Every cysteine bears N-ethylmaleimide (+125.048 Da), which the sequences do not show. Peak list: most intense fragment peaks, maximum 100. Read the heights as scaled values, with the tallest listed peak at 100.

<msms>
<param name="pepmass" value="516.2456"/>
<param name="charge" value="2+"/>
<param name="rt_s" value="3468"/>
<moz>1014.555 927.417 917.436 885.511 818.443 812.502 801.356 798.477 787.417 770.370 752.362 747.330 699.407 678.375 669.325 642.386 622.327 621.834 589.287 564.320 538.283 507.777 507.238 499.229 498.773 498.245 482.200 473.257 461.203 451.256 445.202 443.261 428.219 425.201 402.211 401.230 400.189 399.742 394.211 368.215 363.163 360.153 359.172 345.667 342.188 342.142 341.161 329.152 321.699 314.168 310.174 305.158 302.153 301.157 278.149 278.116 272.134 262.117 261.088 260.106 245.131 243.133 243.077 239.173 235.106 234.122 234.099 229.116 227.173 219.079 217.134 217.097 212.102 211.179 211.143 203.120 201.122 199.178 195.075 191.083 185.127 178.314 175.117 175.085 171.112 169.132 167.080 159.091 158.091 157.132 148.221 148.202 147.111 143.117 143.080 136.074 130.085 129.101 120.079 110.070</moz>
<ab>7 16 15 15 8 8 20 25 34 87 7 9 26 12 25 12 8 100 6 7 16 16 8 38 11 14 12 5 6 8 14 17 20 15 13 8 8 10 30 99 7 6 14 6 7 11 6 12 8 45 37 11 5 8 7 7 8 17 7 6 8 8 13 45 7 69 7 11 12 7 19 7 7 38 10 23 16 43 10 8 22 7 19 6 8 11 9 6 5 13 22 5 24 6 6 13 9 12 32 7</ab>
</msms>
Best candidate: NFTMLDYK
Match confidence: 99%
Modifications: none
Elemental formula: C47H70N10O14S
Monoisotopic mass: 1030.4794 Da
Precursor error: -2.6 ppm
Cleavages seen: 7 of 7
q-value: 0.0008
Cleavage: one end was not made by the enzyme
Order taken from the database: none
Marked peaks:
147.111 y1+
310.174 y2+
425.201 y3+
538.283 y4+
669.325 y5+
770.370 y6+
917.436 y7+
262.117 b2+
363.163 b3+
129.101 y1-H2O+
130.085 y1-NH3+
752.362 y6-H2O+
234.122 a2+
507.238 prec-H2O++
360.153 int. MLD
461.203 int. TMLD
120.079 Imm-F
136.074 Imm-Y

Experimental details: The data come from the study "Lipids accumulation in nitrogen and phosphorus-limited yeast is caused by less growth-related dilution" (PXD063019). Species listed for the study: Yarrowia lipolytica and Rhodotorula toruloides. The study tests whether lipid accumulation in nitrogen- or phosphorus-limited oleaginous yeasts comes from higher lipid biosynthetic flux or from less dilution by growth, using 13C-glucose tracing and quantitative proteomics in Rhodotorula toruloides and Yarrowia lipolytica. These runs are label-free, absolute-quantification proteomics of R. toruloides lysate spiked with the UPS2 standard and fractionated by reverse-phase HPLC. Protein cleavage by trypsin. MS/MS fragmentation: HCD.